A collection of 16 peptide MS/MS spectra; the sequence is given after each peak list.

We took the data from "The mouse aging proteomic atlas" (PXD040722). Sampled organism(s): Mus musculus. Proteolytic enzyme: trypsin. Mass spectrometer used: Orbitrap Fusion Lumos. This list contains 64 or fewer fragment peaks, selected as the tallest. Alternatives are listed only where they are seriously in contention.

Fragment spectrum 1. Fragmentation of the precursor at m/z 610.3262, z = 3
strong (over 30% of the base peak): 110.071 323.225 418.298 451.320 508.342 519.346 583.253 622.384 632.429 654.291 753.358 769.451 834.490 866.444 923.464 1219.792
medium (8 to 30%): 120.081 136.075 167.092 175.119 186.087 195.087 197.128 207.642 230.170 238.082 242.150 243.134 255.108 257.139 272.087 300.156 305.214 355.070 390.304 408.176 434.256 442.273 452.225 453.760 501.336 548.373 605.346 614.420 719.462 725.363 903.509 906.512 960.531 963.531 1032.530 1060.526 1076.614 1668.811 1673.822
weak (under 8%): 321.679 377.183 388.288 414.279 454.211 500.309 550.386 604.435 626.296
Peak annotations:
110.071,Imm-H
120.081,Imm-F
167.092,internal-GH-CO
195.087,internal-GH
300.156,internal-EAV
305.214,whole tag
451.320,y1
453.760,y5++
454.211,b1
508.342,y2
583.253,b2
622.384,y3
626.296,a3
654.291,b3
725.363,a4
753.358,b4
769.451,y4
866.444,b5
906.512,y5
923.464,b6
963.531,y6
1032.530,a7
1060.526,b7
1076.614,y7
Putative IDs: {"[+304.2071]-C[+45.9877]EAVIGHFNGK[+304.2071]": "high, 90%"}
Protein match: RNA-binding motif, single-stranded-interacting protein 1 (Rbms1, Q91W59) | Taxon: Mus musculus

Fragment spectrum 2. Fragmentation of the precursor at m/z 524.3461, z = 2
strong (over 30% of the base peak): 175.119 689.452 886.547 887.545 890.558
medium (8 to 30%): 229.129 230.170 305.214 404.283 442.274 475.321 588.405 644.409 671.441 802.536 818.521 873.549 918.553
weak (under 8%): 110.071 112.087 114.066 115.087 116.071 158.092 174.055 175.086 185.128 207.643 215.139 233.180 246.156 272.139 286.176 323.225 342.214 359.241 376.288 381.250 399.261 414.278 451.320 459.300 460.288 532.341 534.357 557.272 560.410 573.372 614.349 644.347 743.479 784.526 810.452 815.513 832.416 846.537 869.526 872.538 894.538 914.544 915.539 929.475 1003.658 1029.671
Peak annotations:
112.087,Imm-R-NH3
158.092,y1-NH3
175.119,y1
229.129,y2-NH3
246.156,y2
286.176,internal-ALT
305.214,whole tag
342.214,y3-NH3
359.241,y3
376.288,a1
399.261,internal-ALTL
404.283,b1
442.274,y4-H2O
460.288,y4
475.321,b2
560.410,a3
573.372,y5
588.405,b3
644.409,y6
671.441,b4-H2O
689.452,b4
784.526,b5-H2O
802.536,b5
Putative IDs: {"[+304.2071]-VALTLAR": "very high, 99%"}
Monoisotopic mass: 1046.6773 Da | Bonds covered: 6 of 6 | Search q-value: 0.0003

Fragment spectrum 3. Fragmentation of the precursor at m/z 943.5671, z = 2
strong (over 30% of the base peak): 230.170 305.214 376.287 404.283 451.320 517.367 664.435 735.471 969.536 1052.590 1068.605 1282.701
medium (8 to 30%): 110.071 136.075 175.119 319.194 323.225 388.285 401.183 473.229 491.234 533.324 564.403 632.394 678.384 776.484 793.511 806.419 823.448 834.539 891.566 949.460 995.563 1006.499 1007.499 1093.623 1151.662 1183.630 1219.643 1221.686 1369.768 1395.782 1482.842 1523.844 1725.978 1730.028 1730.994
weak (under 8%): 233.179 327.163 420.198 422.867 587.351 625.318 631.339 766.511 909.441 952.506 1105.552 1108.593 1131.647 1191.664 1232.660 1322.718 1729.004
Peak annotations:
305.214,whole tag
376.287,a1
404.283,b1
451.320,y1
517.367,b2
564.403,y2
664.435,b3
735.471,b4
776.484,y4-NH3
793.511,y4
834.539,b5
891.566,b6
995.563,y6
1052.590,y7
1093.623,b8
1151.662,y8
1221.686,b9
1322.718,b10
1369.768,y10
1482.842,y11
Putative IDs: {"[+304.2071]-VIFAVGSDQTLK[+304.2071]": "very high, 99%"}
Monoisotopic mass: 1885.1170 Da | Bonds covered: 10 of 11 | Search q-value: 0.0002 | Protein match: Cilia- and flagella-associated protein 57 (Cfap57, Q9D180) | Taxon: Mus musculus

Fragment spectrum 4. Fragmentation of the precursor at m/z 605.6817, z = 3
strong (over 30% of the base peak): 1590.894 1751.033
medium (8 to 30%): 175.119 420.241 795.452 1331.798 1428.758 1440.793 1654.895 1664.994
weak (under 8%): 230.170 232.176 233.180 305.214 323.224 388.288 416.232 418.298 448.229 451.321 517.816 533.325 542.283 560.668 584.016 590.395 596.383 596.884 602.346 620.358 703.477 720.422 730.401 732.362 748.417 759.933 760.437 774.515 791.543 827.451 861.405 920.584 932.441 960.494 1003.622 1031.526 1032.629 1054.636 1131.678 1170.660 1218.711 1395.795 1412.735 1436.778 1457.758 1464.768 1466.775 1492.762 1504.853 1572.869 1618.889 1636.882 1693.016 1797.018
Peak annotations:
175.119,y1
305.214,whole tag
420.241,b1
533.325,b2
590.395,y2-NH3
602.346,b3-H2O
620.358,b3
703.477,y3-NH3
720.422,a4
730.401,b4-H2O
748.417,b4
774.515,y4-NH3
791.543,y4
920.584,y5
960.494,b6-CH4SO
1003.622,y6-CH4SO
1131.678,y7-CH4SO
1218.711,y8-CH4SO
1331.798,y9-CH4SO
1395.795,y9
Putative IDs: {"[+304.2071]-DLSQM[+15.9949]EALK[+304.2071]R": "high, 90%"}
Monoisotopic mass: 1814.0217 Da | Bonds covered: 7 of 9 | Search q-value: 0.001 | Protein match: Dysferlin (Dysf, Q9ESD7) | Taxon: Mus musculus

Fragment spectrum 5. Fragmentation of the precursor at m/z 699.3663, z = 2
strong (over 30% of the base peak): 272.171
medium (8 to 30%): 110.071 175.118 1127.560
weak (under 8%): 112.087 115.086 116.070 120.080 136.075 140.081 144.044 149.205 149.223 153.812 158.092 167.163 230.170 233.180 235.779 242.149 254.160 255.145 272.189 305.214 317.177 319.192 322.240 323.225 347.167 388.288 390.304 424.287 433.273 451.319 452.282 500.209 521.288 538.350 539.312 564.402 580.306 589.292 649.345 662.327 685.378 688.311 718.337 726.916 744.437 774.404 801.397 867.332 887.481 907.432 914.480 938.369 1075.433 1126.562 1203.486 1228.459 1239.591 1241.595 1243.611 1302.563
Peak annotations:
112.087,Imm-R-NH3
120.080,Imm-F
158.092,y1-NH3
175.118,y1
254.160,y2-H2O
255.145,y2-NH3
272.171,y2
305.214,whole tag
424.287,a1
452.282,b1
539.312,b2
580.306,y5-NH3
688.311,b3
801.397,b4
914.480,b5
1126.562,b7
Putative IDs: {"[+304.2071]-FSC[+45.9877]LLPDPR": "high, 90%"}
Protein match: Golgi-specific brefeldin A-resistance guanine nucleotide exchange factor 1 (Gbf1, Q6DFZ1) | Taxon: Mus musculus

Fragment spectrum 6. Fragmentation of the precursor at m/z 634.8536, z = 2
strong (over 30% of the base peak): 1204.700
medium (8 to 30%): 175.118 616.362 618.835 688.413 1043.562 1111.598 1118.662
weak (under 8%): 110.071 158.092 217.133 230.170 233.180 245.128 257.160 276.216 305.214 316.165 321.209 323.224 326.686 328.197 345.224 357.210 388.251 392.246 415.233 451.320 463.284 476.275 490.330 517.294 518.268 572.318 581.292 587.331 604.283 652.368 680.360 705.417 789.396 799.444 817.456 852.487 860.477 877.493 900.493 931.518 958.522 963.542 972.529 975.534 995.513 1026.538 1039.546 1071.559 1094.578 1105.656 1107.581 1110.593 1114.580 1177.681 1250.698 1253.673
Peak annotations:
158.092,y1-NH3
175.118,y1
257.160,y2-NH3
305.214,whole tag
328.197,y3-NH3
345.224,y3
517.294,b2-CH4SO
572.318,y5-NH3
581.292,b2
616.362,b3-CH4SO
652.368,a3
680.360,b3
688.413,y6
799.444,y7-H2O
817.456,y7
860.477,b5-CH4SO
931.518,b6-CH4SO
995.513,b6
1094.578,b7
Putative IDs: {"[+304.2071]-M[+15.9949]EVPFAVR": "very high, 99%"}
Monoisotopic mass: 1267.6919 Da | Bonds covered: 6 of 7 | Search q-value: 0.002 | Protein match: Glia-derived nexin (Serpine2, Q07235) | Taxon: Mus musculus

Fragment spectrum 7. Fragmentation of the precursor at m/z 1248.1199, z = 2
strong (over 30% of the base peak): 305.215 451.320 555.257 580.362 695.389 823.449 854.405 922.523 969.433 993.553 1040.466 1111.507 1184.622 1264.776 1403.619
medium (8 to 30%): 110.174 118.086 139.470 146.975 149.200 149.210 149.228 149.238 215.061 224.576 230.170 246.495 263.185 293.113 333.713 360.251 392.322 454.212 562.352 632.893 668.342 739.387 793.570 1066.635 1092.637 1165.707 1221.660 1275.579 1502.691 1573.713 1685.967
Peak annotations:
293.113,internal-YE
305.215,whole tag
451.320,y1
454.212,b1
555.257,b2
562.352,y2-H2O
580.362,y2
668.342,b3
695.389,y3
739.387,b4
823.449,y4
854.405,b5
922.523,y5
969.433,b6
993.553,y6
1040.466,b7
1111.507,b8
1221.660,y8
1403.619,b10
1502.691,b11
1573.713,b12
Putative IDs: {"[+304.2071]-C[+45.9877]TLADDAAYEVAVQDEK[+304.2071]": "high, 90%"}
Protein match: Myosin-binding protein C, fast-type (Mybpc2, Q5XKE0) | Taxon: Mus musculus

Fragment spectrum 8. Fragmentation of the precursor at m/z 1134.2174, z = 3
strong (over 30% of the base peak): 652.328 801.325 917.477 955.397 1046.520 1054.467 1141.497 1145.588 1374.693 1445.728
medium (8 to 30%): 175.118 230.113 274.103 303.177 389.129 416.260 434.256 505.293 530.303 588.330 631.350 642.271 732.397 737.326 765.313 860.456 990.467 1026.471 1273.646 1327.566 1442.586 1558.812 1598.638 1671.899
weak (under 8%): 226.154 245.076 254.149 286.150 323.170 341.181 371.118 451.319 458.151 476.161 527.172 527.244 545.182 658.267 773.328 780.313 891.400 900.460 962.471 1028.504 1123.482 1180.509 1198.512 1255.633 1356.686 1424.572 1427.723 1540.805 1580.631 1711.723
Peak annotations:
175.118,y1
230.113,internal-TQ
245.076,internal-ED
254.149,internal-PGV
274.103,internal-SGE
286.150,y2-NH3
303.177,y2
341.181,internal-PGVS
389.129,internal-SGED
416.260,y3
434.256,b1
505.293,b2
527.244,internal-PGVSGE
530.303,y4
588.330,b3-CH4SO
631.350,y5
652.328,b3
732.397,y6
737.326,b4-CH4SO
773.328,a4
801.325,b4
860.456,y7
891.400,b6-CH4SO
917.477,y8
955.397,b6
990.467,b7-CH4SO
1026.471,a7
1028.504,y9-H2O
1046.520,y9
1054.467,b7
1123.482,b8-H2O
1141.497,b8
1145.588,y10
1180.509,b9-H2O
1198.512,b9
1255.633,y11-H2O
1273.646,y11
1327.566,b10
1356.686,y12-H2O
1374.693,y12
1424.572,b11-H2O
1427.723,y13-H2O
1442.586,b11
1445.728,y13
1540.805,y14-H2O
1558.812,y14
1598.638,b13-H2O
1671.899,y15
1711.723,b14-H2O
Putative IDs: {"[+304.2071]-EAM[+15.9949]C[+45.9877]PGVSGEDSSLLLATQVEGQTTNLQR": "high, 90%"}
Protein match: Junction plakoglobin (Jup, Q02257) | Taxon: Mus musculus

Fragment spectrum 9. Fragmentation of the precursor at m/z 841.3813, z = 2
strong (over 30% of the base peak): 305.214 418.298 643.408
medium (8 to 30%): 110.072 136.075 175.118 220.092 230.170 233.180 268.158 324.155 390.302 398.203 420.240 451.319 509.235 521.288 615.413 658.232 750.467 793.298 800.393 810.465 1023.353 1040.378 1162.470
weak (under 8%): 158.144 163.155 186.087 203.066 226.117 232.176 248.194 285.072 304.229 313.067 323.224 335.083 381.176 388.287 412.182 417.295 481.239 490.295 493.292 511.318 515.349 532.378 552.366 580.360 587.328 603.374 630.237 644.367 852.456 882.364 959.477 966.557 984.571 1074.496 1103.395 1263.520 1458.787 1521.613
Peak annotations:
305.214,whole tag
420.240,b1
451.319,y1
493.292,a2
521.288,b2
580.360,y2
800.393,y4
882.364,b5
Putative IDs: {"[+304.2071]-DTPC[+45.9877]DC[+45.9877]AEK[+304.2071]": "high, 90%"}
Protein match: Ankyrin repeat and IBR domain-containing protein 1 (Ankib1, Q6ZPS6) | Taxon: Mus musculus

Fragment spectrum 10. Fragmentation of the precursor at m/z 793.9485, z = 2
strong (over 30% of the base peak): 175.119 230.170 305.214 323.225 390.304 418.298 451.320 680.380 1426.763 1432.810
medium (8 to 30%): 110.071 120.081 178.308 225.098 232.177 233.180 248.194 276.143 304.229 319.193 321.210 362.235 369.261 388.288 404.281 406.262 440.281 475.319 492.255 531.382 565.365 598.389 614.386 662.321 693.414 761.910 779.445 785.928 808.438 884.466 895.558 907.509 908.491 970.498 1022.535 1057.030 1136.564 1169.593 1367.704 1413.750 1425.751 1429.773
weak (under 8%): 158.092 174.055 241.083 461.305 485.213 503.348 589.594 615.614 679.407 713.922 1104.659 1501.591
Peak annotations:
305.214,whole tag
390.304,a1
418.298,b1
451.320,y1
531.382,b2
565.365,y2
679.407,y3
680.380,b3
779.445,b4
808.438,y4
907.509,y5
908.491,b5
1022.535,b6
1136.564,b7
1169.593,y7
Putative IDs: {"[+304.2071]-LLC[+45.9877]VENNK[+304.2071]": "high, 90%"}
Protein match: Sialate:O-sulfotransferase 1 (Wscd1, Q80XH4) | Taxon: Mus musculus

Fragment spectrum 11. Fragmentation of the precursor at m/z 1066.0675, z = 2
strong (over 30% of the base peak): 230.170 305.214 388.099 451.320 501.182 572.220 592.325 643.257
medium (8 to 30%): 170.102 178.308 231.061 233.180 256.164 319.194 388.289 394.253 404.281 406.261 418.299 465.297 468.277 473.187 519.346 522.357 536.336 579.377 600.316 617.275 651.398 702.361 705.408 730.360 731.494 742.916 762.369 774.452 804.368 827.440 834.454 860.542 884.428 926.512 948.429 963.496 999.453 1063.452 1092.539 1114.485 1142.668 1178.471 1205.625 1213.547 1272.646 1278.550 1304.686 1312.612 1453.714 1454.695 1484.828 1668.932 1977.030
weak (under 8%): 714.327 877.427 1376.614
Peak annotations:
305.214,whole tag
406.261,b1
451.320,y1
579.377,y2
592.325,b3
705.408,b4
827.440,y4
834.454,b5
926.512,y5
963.496,b6
1092.539,b7
1205.625,b8
1304.686,b9
Putative IDs: {"[+304.2071]-TADLEEELVC[+45.9877]VQK[+304.2071]": "high, 90%"}
Protein match: Golgb1 protein (Golgb1, B2RWW2) | Taxon: Mus musculus

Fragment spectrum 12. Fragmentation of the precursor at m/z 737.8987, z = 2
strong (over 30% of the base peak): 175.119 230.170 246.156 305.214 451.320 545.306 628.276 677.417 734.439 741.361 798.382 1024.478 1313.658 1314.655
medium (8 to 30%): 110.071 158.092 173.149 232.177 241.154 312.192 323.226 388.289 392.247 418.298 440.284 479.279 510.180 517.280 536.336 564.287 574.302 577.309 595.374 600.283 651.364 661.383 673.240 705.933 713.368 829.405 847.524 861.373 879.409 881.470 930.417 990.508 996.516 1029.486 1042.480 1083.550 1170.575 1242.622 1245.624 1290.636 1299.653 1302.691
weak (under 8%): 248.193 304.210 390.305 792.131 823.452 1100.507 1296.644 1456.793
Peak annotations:
305.214,whole tag
392.247,b1
451.320,y1
479.279,b2
600.283,a3
628.276,b3
677.417,y3
713.368,a4
734.439,y4
741.361,b4
798.382,b5
847.524,y5
996.516,y6
1024.478,b7
1083.550,y7
Putative IDs: {"[+304.2071]-SSC[+45.9877]LGPEK[+304.2071]": "high, 90%"}

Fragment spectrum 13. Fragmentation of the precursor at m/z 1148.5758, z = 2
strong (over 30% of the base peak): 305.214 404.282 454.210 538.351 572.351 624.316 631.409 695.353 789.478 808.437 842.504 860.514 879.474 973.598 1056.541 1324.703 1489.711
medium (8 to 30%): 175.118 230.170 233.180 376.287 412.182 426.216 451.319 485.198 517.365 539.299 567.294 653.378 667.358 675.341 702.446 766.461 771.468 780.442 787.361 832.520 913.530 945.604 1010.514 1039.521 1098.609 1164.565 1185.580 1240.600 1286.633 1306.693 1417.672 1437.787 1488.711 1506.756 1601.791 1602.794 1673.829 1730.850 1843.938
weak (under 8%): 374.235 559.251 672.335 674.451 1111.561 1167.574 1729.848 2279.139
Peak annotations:
175.118,y1
305.214,whole tag
426.216,a1
454.210,b1
485.198,internal-PGAGSD
539.299,a2
567.294,b2
572.351,y5
624.316,b3
667.358,a4
695.353,b4
780.442,a5
808.437,b5
879.474,b6
1010.514,b7
1039.521,y11-NH3
1056.541,y11
1111.561,b8
1167.574,y12-H2O
1185.580,y12
1240.600,b9
1286.633,y13
1417.672,y14
1488.711,y15
1601.791,y16
1729.848,y18
Putative IDs: {"[+304.2071]-C[+45.9877]IGAIAMTEPGAGSDLQGVR": "high, 90%"}
Protein match: Long-chain specific acyl-CoA dehydrogenase, mitochondrial (Acadl, P51174) | Taxon: Mus musculus

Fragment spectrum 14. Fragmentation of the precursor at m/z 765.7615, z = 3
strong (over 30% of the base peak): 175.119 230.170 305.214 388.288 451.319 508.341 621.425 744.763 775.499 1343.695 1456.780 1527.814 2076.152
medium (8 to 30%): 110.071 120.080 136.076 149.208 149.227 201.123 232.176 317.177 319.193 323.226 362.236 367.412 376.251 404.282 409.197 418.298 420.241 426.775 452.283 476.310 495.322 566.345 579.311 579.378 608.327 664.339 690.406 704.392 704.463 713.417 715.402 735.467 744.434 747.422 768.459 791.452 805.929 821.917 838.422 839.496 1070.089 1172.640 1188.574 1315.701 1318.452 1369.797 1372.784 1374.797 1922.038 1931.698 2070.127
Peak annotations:
305.214,whole tag
420.241,b1
426.775,b2++
451.319,y1
476.310,b3++
508.341,y2
621.425,y3
704.463,y4-CH4SO
768.459,y4
775.499,y5-CH4SO
839.496,y5
1315.701,a6
1343.695,b6
1456.780,b7
1527.814,b8
Putative IDs: {"[+304.2071]-DK[+304.2071]VC[+45.9877]NELAM[+15.9949]LGK[+304.2071]": "high, 90%"}
Protein match: Vitamin D-binding protein (Gc, P21614) | Taxon: Mus musculus

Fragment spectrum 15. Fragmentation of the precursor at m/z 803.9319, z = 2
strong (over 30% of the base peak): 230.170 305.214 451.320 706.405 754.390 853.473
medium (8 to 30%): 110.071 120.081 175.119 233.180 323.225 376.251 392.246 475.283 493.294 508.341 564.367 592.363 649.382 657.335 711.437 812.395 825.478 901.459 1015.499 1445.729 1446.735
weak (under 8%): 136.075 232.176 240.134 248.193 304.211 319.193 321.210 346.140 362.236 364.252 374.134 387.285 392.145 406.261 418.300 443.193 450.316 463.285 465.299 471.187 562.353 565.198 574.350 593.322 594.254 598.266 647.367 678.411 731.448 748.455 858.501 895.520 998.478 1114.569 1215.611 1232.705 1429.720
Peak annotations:
120.081,Imm-F
305.214,whole tag
364.252,a1
392.246,b1
451.320,y1
465.299,a2
475.283,b2-H2O
493.294,b2
508.341,y2
564.367,a3
574.350,b3-H2O
592.363,b3
657.335,y3
678.411,a4
706.405,b4
754.390,y4
825.478,a5
853.473,b5
901.459,y5
998.478,y6-NH3
1015.499,y6
1114.569,y7
1215.611,y8
Putative IDs: {"[+304.2071]-STVNFPC[+45.9877]GK[+304.2071]": "high, 90%"}
Protein match: Vitamin K-dependent protein C (Proc, P33587) | Taxon: Mus musculus

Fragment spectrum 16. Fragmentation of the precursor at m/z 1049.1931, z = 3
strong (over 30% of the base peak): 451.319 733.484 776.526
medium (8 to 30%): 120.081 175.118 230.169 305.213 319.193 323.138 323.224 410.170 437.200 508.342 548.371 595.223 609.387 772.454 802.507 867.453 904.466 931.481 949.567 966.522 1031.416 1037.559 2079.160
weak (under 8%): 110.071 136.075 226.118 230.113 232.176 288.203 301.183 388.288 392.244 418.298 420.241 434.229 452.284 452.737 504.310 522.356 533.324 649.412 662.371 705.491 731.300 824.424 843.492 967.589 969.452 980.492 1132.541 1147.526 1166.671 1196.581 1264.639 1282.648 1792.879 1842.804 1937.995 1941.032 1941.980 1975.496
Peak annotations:
120.081,Imm-F
136.075,Imm-Y
230.113,internal-ATG
305.213,whole tag
451.319,y1
504.310,b2
508.342,y2
609.387,y3
772.454,y4
843.492,y5
867.453,b5
966.522,b6
1037.559,b7
1132.541,y8-CH4SO
1264.639,b10-H2O
1282.648,b10
Putative IDs: {"[+304.2071]-QAFTDVATGSLGQGLGAAC[+45.9877]GM[+15.9949]AYTGK[+304.2071]": "high, 90%"}
Protein match: Transketolase (Tkt, P40142) | Taxon: Mus musculus